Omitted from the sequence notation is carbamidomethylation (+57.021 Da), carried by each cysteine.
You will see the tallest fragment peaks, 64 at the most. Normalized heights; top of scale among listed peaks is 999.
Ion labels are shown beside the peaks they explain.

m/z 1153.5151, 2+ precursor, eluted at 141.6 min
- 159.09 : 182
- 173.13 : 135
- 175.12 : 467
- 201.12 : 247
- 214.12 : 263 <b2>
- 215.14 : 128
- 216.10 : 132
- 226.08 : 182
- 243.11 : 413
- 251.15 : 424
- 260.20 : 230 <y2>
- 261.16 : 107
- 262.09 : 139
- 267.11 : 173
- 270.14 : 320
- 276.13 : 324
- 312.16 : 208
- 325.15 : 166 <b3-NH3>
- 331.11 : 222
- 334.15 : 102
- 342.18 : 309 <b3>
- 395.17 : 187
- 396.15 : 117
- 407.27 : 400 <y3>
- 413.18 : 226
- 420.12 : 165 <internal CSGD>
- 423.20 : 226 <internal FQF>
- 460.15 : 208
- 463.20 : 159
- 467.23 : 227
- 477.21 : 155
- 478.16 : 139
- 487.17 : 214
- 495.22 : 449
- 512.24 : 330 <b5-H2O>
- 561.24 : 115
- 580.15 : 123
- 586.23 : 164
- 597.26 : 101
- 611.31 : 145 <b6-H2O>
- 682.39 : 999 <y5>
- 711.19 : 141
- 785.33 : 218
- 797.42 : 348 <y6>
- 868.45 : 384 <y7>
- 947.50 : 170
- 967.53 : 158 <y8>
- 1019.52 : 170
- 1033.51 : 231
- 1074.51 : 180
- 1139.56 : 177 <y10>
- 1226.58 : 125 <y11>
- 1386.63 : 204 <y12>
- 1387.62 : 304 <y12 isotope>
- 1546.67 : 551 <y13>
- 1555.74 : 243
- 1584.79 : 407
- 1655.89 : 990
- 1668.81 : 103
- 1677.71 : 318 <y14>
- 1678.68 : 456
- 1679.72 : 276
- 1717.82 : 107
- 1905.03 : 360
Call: VNQSTVMCCSGDVADFQFLK
Confidence: 99%
Next best: none
Formula: C97H152N26O33S3; Theoretical neutral mass: 2305.0177 Da; Bonds covered: 13 of 19; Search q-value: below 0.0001; Protein match: Proteasome subunit beta (G4LYE6); Protein positions: 67-86; Protein's organism: Schistosoma mansoni

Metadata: Origin (species): Schistosoma mansoni. The proteins had been digested by trypsin.